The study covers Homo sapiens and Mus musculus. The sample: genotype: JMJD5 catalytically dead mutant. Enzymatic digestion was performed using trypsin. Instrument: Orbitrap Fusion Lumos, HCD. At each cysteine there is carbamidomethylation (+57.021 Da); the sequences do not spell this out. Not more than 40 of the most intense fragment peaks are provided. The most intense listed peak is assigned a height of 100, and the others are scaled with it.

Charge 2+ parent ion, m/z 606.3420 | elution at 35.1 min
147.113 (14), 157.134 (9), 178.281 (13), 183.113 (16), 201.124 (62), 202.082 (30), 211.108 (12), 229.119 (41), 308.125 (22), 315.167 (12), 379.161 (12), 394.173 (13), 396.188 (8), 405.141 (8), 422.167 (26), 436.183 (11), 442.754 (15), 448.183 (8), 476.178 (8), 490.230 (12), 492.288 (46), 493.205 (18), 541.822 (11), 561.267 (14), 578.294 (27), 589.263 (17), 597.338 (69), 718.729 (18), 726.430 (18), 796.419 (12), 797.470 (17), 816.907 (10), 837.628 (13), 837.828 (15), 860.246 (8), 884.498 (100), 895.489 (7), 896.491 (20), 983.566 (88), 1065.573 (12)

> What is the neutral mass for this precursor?
Take the m/z, subtract 1.00728, multiply what remains by 2, and you get 1210.669 Da.

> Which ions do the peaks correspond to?
147.113 = y1 +K; 726.430 = y5; 797.470 = y6 +A; 884.498 = y7 +S; 442.754 = y7^2+; 983.566 = y8 +V; 492.288 = y8^2+; 541.822 = y9^2+ +V; 229.119 = b2 +EV; 1065.573 = b9; 211.108 = b2-H2O; 201.124 = a2; 597.338 = precursor-H2O^2+

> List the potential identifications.
EVVSALRYFK, 99%

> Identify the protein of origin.
Rap guanine nucleotide exchange factor 1 (RAPGEF1, Q13905, Homo sapiens), residues 99 to 108; it is shared, with other genes numbering 1.

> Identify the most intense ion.
That's y7 at m/z 884.498, in other words the last 7 residues (SALRYFK), charge 1+.